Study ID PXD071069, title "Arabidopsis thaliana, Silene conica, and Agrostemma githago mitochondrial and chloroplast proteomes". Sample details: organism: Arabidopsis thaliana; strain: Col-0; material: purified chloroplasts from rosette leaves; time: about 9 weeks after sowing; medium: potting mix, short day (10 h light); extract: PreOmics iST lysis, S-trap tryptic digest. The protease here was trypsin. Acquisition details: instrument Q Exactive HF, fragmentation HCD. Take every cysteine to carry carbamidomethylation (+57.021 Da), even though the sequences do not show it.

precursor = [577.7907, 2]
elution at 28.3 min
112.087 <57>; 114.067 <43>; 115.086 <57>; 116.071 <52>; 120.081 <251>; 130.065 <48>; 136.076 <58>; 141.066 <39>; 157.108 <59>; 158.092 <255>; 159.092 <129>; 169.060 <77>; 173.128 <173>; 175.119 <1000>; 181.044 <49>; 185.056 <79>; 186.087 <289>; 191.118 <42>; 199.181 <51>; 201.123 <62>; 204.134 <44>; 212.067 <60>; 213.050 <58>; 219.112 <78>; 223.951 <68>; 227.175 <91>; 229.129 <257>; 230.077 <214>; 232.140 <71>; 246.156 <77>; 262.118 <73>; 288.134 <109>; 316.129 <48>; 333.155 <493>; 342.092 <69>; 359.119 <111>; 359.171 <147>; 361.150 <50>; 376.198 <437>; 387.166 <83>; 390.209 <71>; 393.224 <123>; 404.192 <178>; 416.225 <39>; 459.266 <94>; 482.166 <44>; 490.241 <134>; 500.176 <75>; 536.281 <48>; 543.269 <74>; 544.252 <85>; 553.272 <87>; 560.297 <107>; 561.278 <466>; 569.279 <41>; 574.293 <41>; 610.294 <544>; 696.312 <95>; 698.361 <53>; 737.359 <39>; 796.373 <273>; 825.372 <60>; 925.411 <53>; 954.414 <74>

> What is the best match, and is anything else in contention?
FNRYDLNGR
Assignment confidence: 99%
Could also be: n/a

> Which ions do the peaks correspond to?
175.119 y1
232.140 y2
459.266 y4
574.293 y5
737.359 y6
262.118 b2
696.312 b5
157.108 y1-H2O
158.092 y1-NH3
569.279 p-NH3 2+
112.087 imm(R-NH3)
120.081 imm(F)
136.076 imm(Y)

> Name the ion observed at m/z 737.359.
The ion y6 gives the peak at m/z 737.359; it corresponds to the last 6 residues (YDLNGR), charge 1+.

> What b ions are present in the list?
b2 and b5.

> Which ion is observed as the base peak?
The signal at m/z 175.119 corresponds to y1, namely the last residue (R), charge 1+.